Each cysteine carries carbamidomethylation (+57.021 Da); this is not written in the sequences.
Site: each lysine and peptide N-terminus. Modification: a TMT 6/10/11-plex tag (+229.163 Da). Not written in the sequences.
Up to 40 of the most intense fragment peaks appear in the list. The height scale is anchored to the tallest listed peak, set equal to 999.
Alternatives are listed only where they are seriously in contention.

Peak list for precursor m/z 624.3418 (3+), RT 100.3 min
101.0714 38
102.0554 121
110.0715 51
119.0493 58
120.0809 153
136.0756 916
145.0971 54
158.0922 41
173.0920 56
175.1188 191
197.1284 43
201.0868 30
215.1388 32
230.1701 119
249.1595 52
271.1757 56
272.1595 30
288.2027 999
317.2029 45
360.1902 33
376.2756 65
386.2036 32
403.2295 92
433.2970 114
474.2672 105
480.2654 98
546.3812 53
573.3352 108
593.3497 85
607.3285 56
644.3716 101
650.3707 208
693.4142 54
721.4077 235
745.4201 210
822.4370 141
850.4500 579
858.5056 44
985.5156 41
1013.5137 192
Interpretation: SYLGAEYITAVAN[Deamidated]LR
Conf.: 99%
Mods: deamidation on N13
Formula: C82[13C]4H136N19[15N]O26
Theoretical neutral mass: 1870.0039 Da
Mass error: -0.2 ppm
Explained intensity: 86%
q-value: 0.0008
Measured neutral mass: 1870.004 Da
Stretches of unproven order: none
Identified fragments:
immonium E: 102.0554
immonium Y: 136.0756
int TA-CO: 145.0971
y1-NH3: 158.0922
int TA: 173.0920
y1: 175.1188
int IT-H2O: 197.1284
int AE: 201.0868
int IT: 215.1388
tag ion: 230.1701
y2-NH3: 271.1757
int TAV: 272.1595
y2: 288.2027
b1: 317.2029
y3-NH3: 386.2036
y3: 403.2295
y4: 474.2672
b2: 480.2654
y5: 573.3352
b3: 593.3497
y6: 644.3716
b4: 650.3707
a5: 693.4142
b5: 721.4077
y7: 745.4201
b6: 850.4500
y8: 858.5056
a7: 985.5156
b7: 1013.5137

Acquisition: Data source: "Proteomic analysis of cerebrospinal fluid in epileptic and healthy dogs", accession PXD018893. The sample was obtained from Canis lupus familiaris. CSF proteins (35 µg) reduced, alkylated, acetone-precipitated, trypsin-digested, TMT sixplex labelled with pooled internal standard; nanoLC on 50 cm PepMap C18, 120 min gradient, Q Exactive Plus positive mode DDA Top8 with HCD. Recorded for this sample: material: cerebrospinal fluid. The proteins were cleaved with trypsin. The mass spectrometer was Q Exactive Plus.